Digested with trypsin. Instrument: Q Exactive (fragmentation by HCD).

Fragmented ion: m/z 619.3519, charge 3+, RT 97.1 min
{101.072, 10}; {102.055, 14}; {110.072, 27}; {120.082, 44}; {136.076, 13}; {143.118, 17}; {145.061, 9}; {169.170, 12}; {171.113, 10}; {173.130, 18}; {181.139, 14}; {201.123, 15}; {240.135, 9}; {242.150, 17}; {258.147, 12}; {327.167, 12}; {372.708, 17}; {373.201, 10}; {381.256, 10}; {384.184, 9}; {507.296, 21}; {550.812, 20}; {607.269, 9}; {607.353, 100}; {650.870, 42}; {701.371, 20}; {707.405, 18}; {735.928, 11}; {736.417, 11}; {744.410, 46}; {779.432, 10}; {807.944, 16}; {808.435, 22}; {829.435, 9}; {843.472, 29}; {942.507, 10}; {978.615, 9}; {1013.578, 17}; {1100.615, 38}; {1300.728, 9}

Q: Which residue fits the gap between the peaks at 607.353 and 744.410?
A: Gap of 137.057 observed, consistent with residue mass 137.059 for histidine (H).

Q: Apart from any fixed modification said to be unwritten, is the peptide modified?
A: Yes, it bears a heavy SILAC label on R19.

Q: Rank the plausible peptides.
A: AGLGSGLSLSGLVHPELSR(+6.02)
Posterior probability: 99%
Lower-ranked matches: none

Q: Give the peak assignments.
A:
- a2, 101.072
- imm(E), 102.055
- imm(H), 110.072
- GL-28 internal, 143.118
- GS internal, 145.061
- GL internal, 171.113
- LS-28 internal, 173.130
- y1, 181.139
- LS internal, 201.123
- LGS-18 internal, 240.135
- b3, 242.150
- LGS internal, 258.147
- y6^2+, 372.708
- y3, 381.256
- y9^2+, 507.296
- y10^2+, 550.812
- y5, 607.353
- y12^2+, 650.870
- y13^2+, 707.405
- y14^2+, 735.928
- y6, 744.410
- y15^2+, 779.432
- y16^2+, 807.944
- y10, 1100.615
- y12, 1300.728

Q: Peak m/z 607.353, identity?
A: Assignment for m/z 607.353: y5, i.e. the last 5 residues (PELSR), charge 1+.

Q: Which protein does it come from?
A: Very long-chain specific acyl-CoA dehydrogenase, mitochondrial (ACADVL, P49748), residues 513 to 531.